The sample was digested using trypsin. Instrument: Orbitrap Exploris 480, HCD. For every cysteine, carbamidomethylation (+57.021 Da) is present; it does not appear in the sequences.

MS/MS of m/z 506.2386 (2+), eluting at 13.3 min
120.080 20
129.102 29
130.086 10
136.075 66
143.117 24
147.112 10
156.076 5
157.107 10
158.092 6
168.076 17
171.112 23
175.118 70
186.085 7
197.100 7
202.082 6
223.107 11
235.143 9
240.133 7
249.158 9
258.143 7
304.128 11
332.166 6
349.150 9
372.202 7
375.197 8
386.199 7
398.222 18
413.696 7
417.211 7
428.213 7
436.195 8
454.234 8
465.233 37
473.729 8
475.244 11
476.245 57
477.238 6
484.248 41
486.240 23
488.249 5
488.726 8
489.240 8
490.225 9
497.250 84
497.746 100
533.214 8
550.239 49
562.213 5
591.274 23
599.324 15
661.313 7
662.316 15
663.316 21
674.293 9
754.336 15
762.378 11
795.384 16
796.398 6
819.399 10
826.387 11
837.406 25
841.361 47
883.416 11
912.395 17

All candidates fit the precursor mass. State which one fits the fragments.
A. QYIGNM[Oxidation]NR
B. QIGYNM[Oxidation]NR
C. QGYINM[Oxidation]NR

C
Matches among the b and y ions: 4 for A, 4 for B and 10 for C.

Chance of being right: 0.99
Peak labels: y1 at 175.118; y3 at 436.195; y4 at 550.239; y5 at 663.316; y5(2+) at 332.166; y6 at 826.387; y6(2+) at 413.696; y7 at 883.416; b2 at 186.085; b3 at 349.150; y1-18 at 157.107; y4-64 at 486.240; y4-17 at 533.214; y5-64 at 599.324; b2-18 at 168.076; a2 at 158.092; imm Y at 136.075